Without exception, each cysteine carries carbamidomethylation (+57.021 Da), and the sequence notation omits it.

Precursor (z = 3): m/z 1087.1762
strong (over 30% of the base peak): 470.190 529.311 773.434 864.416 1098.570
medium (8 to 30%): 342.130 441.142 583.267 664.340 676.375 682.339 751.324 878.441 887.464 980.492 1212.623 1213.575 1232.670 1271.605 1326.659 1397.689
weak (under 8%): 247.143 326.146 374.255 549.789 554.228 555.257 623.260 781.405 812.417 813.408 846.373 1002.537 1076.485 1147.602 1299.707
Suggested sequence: (pyro)-QGIPDEQIVVM(ox)M(ox)YDDIANNPNNPFPGSIR
Estimated confidence: 0.90
Molecular formula: C141H215N37O48S2 | Precursor error: +3.3 ppm | Matched intensity: 74% | Backbone bonds with an ion: 12 of 28 | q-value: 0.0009 | Measured neutral mass: 3258.507 Da
Peak identities: 326.146 int. NNP, 342.130 int. PDE, 470.190 int. PDEQ, 529.311 y5, 549.789 y10^2, 623.260 b6, 676.375 y6, 682.339 int. PDEQIV, 751.324 b7, 773.434 y7, 813.408 y15^2, 864.416 b8, 887.464 y8, 1098.570 y10, 1212.623 y11, 1326.659 y12, 1397.689 y13

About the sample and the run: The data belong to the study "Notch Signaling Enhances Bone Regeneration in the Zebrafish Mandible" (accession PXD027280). This sample is of Danio rerio origin. Experimental condition: material: regenerating mandible tissue. The digestion used trypsin. Measured on Q Exactive HF. Processing: isotope clusters collapsed and converted to charge 1; other peaks left as measured.